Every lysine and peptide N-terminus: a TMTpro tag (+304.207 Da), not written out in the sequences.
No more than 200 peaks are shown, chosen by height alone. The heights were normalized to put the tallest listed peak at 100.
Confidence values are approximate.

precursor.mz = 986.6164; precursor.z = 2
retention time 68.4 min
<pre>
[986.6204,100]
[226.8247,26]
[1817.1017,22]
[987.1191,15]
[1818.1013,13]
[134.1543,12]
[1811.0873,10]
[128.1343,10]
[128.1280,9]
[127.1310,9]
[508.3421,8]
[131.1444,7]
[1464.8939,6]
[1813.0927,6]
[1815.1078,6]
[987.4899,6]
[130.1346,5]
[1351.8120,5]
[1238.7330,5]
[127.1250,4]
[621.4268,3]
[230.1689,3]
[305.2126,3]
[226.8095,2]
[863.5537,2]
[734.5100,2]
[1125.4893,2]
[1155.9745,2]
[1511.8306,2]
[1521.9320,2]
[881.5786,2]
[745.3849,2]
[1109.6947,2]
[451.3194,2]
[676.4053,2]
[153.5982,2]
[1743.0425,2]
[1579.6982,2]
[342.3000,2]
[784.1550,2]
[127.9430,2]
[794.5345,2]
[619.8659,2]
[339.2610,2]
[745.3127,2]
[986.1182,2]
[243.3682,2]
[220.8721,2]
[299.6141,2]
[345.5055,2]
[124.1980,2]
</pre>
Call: GKSVEEILGK
Estimated probability: 99%
Modifications: only the fixed ones; Explained intensity: 63%; Bond coverage: 7 of 9; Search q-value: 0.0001
Marked peaks:
y1 451.3194
y2 508.3421
y3 621.4268
y4 734.5100
y5 863.5537
b2 794.5345
b3 881.5786
b5 1109.6947
b6 1238.7330
b6^2+ 619.8659
b7 1351.8120
b7^2+ 676.4053
b8 1464.8939
b9 1521.9320
parent^2+ 986.6204
intact tag 305.2126
tag reporter 127.1250
tag reporter 127.1310
tag reporter 128.1280
tag reporter 128.1343
tag reporter 130.1346
tag reporter 131.1444
tag reporter 134.1543
parent^2+ isotope 987.1191

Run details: Enzyme: trypsin. The peptides were measured on Orbitrap Fusion Lumos.